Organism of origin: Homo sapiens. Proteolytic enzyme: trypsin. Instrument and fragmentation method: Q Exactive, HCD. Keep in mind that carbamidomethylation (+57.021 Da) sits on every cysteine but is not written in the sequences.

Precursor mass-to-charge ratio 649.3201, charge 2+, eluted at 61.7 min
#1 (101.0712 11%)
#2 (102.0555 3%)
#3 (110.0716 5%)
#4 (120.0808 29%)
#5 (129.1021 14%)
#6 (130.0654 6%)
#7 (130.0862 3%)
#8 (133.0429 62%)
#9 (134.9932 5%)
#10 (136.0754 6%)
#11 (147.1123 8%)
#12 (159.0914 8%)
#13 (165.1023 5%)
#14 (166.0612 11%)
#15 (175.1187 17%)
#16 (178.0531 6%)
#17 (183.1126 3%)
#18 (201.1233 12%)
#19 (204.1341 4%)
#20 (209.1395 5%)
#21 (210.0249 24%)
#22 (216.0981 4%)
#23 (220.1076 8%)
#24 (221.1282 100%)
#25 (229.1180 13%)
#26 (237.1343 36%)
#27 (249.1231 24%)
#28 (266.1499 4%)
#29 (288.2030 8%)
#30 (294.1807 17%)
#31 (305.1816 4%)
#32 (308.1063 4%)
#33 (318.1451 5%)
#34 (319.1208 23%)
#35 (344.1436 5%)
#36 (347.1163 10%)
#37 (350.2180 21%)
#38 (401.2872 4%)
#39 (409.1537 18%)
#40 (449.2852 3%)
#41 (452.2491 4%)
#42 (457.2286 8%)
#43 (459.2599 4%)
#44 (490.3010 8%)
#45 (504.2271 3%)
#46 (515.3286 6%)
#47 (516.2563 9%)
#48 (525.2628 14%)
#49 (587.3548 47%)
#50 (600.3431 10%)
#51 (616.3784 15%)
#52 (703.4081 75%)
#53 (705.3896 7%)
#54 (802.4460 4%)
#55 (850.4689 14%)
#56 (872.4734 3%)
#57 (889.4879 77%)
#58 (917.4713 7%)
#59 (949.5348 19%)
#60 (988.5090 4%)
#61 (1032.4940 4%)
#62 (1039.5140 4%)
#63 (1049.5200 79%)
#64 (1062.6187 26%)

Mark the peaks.
y1 175.1187 | y2 288.2030 | y3 401.2872 | y4 515.3286 | y5 616.3784 | y6 703.4081 | y7 889.4879 | y8 1049.5200 | y8(2+) 525.2628 | b2 249.1231 | b3 409.1537 | y8-NH3 1032.4940 | y8-H2O(2+) 516.2563 | a2 221.1282 | int. TN 216.0981 | int. FC 308.1063 | int. CW-CO 319.1208 | int. CW 347.1163 | Imm-F 120.0808 | Imm-C(cam) 133.0429 | Imm-W 159.0914

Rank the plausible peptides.
- TFCWSTNLIR (0.99)